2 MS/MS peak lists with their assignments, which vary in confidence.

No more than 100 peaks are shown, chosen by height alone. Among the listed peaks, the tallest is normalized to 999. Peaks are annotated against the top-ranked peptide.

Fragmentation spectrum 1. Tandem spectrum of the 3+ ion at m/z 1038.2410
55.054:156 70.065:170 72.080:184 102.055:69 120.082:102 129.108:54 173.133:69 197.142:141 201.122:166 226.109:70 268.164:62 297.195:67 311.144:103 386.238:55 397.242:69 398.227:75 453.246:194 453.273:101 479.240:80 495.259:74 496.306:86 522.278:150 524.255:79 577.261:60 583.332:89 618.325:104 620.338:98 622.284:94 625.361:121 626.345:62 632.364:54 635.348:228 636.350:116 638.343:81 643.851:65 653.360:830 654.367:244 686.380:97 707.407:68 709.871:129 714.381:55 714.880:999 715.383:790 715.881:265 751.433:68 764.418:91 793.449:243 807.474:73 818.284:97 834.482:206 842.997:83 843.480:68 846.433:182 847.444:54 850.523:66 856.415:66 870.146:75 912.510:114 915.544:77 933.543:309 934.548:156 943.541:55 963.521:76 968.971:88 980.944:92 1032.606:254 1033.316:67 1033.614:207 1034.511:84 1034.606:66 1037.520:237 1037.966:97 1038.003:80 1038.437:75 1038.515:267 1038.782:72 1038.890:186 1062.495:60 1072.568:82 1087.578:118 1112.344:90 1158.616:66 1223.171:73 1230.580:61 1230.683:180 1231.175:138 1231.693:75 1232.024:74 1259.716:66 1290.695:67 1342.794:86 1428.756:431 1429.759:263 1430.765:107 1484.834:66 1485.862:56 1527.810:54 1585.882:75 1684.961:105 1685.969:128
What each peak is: no assignments
Possible sequences: not identified

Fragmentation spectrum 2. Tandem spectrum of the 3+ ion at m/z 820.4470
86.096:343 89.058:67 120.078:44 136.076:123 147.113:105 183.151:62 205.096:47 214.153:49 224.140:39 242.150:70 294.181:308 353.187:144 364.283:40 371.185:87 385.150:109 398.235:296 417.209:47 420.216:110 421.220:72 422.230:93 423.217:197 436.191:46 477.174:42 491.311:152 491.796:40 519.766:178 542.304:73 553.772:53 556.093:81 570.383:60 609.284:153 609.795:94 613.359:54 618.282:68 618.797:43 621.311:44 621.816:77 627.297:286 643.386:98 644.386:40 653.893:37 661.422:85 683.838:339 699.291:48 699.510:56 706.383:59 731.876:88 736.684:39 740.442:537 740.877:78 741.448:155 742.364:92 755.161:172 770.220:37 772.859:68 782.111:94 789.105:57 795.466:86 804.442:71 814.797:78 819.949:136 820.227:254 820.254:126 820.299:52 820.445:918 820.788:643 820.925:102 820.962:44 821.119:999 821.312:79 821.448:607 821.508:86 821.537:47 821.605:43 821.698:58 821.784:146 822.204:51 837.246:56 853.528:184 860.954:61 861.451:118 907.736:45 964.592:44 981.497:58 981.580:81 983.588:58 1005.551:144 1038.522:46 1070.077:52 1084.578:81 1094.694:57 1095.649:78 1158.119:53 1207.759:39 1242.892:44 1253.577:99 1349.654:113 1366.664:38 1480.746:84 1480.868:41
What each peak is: no assignments
Possible sequences: unknown

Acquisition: Protease used: trypsin. Fragmentation type: CID.